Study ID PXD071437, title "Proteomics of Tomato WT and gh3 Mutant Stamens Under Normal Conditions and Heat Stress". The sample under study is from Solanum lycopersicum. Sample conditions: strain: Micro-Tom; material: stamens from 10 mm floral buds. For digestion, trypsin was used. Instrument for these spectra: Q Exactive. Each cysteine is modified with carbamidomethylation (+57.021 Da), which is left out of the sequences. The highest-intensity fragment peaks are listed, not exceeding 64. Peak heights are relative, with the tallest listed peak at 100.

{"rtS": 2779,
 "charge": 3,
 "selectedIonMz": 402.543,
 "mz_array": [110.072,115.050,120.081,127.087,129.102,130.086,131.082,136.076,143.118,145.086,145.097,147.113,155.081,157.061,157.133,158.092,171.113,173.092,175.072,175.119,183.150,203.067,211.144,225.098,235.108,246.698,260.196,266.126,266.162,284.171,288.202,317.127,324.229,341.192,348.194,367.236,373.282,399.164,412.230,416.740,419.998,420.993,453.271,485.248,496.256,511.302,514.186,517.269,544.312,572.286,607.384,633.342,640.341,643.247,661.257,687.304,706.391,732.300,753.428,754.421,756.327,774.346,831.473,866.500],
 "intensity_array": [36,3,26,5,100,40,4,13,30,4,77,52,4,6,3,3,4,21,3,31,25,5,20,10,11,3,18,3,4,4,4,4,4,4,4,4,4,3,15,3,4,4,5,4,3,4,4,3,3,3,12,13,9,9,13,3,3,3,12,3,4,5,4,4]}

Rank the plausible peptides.
TASDSHSFLLK, probability 0.99

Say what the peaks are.
y1: 147.113
y2: 260.196
y3: 373.282
y5: 607.384
y7: 831.473
y9^2: 517.269
b2: 173.092
y1-H2O: 129.102
y1-NH3: 130.086
b2-H2O: 155.081
a2: 145.097
int(SFL): 348.194
int(HSFL): 485.248
immonium H: 110.072
immonium F: 120.081

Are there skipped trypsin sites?
None were missed.

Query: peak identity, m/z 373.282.
The peak at m/z 373.282 is assigned to y3, which represents the last 3 residues (LLK), charge 1+.

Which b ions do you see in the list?
b2.